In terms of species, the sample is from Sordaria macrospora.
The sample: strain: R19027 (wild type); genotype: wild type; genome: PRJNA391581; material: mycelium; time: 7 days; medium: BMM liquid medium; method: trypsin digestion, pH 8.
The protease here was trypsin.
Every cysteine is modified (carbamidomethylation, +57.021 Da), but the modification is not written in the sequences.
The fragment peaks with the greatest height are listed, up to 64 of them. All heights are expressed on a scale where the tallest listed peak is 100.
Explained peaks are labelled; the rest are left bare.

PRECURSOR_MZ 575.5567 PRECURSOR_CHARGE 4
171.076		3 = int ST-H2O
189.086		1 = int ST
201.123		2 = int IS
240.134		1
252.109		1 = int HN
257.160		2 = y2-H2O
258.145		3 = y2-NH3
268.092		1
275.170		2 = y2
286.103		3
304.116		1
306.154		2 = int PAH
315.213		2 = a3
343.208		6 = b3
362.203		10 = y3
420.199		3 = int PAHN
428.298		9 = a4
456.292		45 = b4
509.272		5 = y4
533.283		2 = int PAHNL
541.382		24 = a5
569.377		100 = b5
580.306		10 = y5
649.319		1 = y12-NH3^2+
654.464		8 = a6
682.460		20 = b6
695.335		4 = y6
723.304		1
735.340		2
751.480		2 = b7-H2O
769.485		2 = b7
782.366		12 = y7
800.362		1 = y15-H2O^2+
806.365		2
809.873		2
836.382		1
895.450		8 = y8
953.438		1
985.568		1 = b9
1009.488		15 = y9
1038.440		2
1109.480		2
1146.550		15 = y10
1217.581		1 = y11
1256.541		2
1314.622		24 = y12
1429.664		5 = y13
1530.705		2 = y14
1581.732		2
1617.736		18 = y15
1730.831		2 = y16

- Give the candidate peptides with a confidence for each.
  RSVLLISTDPAHNLSDAFSQK
Estimated confidence: confident, 99%

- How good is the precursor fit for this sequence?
  +0.4 ppm, based on a calculated m/z of 575.5565.